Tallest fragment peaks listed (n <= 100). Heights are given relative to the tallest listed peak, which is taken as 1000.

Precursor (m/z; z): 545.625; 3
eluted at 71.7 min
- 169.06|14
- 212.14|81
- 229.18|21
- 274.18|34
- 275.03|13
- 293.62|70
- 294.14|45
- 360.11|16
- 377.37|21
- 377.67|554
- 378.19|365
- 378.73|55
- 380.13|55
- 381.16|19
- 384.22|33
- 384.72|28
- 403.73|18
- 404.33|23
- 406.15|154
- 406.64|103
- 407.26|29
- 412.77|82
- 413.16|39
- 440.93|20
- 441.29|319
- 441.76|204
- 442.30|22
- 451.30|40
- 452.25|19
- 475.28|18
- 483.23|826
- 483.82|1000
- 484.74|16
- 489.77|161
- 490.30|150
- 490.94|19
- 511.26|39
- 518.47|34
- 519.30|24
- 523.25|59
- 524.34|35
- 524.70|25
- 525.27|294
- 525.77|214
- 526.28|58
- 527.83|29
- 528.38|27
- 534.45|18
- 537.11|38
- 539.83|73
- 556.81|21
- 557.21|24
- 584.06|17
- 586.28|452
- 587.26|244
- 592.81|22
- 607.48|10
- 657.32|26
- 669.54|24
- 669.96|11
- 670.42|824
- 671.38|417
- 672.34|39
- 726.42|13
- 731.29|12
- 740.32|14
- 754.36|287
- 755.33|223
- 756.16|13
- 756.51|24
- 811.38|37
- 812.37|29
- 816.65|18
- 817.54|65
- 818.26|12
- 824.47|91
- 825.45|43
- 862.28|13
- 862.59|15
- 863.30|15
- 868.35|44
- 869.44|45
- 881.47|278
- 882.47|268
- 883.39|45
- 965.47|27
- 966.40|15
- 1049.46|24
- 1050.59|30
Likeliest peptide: [+304.2071]-FAFPGGPAPENAR
Estimated confidence: 99%
Not ruled out: none
Molecular formula: C69[13C]7H112N18[15N]2O20
Calculated monoisotopic mass: 1633.8537 Da
Intensity explained: 54%
Bond coverage: 7 of 12
Neutral mass: 1633.853 Da
Order taken from the database: F1-A2, P9-R13
Matched peaks:
* 483.23 = y10++
* 670.42 = b3
* 377.67 = y7++
* 586.28 = y5
* 671.38 = b3 iso1
* 441.29 = b6++
* 525.27 = b8++
* 754.36 = y7
* 881.47 = b6
* 489.77 = b7++
* 406.15 = y8++
* 824.47 = b5
* 412.77 = b5++
* 293.62 = y5++
* 523.25 = b2
* 868.35 = y9
* 825.45 = b5 iso1
* 811.38 = y8
* 965.47 = y10
* 657.32 = y6
* 556.81 = y11++
* 966.40 = y10 iso1

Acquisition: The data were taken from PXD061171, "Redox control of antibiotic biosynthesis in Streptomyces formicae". Source species: Streptomyces formicae. Proteolysis: trypsin. Peptides were fragmented with CID and the spectra were recorded on Orbitrap Eclipse. Fragment m/z values are accurate only to about 0.5.